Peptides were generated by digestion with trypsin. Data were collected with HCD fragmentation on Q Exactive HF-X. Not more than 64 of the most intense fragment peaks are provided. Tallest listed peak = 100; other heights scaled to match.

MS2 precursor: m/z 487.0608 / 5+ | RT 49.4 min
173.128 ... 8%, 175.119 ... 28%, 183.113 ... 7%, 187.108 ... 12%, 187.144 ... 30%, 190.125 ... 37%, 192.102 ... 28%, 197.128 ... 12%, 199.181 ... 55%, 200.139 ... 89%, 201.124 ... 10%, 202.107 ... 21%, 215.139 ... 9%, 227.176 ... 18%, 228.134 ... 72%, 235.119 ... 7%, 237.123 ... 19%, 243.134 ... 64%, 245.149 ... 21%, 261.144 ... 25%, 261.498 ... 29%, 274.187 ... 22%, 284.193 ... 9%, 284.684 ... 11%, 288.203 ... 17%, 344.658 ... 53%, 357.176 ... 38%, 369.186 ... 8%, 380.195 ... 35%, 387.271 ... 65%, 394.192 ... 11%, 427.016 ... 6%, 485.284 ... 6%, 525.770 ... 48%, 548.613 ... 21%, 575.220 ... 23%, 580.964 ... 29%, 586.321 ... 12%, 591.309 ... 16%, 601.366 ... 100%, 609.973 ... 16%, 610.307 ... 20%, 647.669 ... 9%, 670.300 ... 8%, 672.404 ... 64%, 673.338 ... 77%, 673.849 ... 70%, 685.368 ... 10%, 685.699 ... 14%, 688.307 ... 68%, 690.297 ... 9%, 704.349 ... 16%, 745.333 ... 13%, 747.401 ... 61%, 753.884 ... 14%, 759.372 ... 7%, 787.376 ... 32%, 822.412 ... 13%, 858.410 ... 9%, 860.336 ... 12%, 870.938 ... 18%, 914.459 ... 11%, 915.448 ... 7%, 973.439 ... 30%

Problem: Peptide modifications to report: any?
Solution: No reportable modification.

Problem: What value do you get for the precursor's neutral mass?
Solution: 2430.268 Da; that is (m/z − 1.00728) times 5.

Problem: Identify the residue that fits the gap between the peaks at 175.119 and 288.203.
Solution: Gap of 113.084 observed, consistent with residue mass 113.084 for leucine or isoleucine (L/I).

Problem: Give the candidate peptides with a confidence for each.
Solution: YTILISPHVNKDARDQYEIR
Probability: 99%

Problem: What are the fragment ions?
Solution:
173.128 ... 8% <?>, 175.119 ... 28% <y1>, 183.113 ... 7% <?>, 187.108 ... 12% <?>, 187.144 ... 30% <?>, 190.125 ... 37% <?>, 192.102 ... 28% <?>, 197.128 ... 12% <?>, 199.181 ... 55% <?>, 200.139 ... 89% <?>, 201.124 ... 10% <?>, 202.107 ... 21% <?>, 215.139 ... 9% <?>, 227.176 ... 18% <?>, 228.134 ... 72% <?>, 235.119 ... 7% <?>, 237.123 ... 19% <a2>, 243.134 ... 64% <?>, 245.149 ... 21% <?>, 261.144 ... 25% <?>, 261.498 ... 29% <?>, 274.187 ... 22% <?>, 284.193 ... 9% <?>, 284.684 ... 11% <?>, 288.203 ... 17% <y2>, 344.658 ... 53% <?>, 357.176 ... 38% <?>, 369.186 ... 8% <?>, 380.195 ... 35% <?>, 387.271 ... 65% <?>, 394.192 ... 11% <?>, 427.016 ... 6% <?>, 485.284 ... 6% <?>, 525.770 ... 48% <y8^2+>, 548.613 ... 21% <y13^3+>, 575.220 ... 23% <?>, 580.964 ... 29% <y14^3+>, 586.321 ... 12% <?>, 591.309 ... 16% <?>, 601.366 ... 100% <?>, 609.973 ... 16% <y15^3+>, 610.307 ... 20% <y15^3+ iso1>, 647.669 ... 9% <y16^3+>, 670.300 ... 8% <?>, 672.404 ... 64% <?>, 673.338 ... 77% <?>, 673.849 ... 70% <?>, 685.368 ... 10% <y17^3+>, 685.699 ... 14% <y17^3+ iso1>, 688.307 ... 68% <?>, 690.297 ... 9% <?>, 704.349 ... 16% <y11^2+>, 745.333 ... 13% <?>, 747.401 ... 61% <?>, 753.884 ... 14% <y12^2+>, 759.372 ... 7% <?>, 787.376 ... 32% <?>, 822.412 ... 13% <y13^2+>, 858.410 ... 9% <?>, 860.336 ... 12% <?>, 870.938 ... 18% <y14^2+>, 914.459 ... 11% <y15^2+>, 915.448 ... 7% <?>, 973.439 ... 30% <?>

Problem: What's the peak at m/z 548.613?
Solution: m/z 548.613 corresponds to y13^3+, i.e. the last 13 residues (HVNKDARDQYEIR), charge 3+.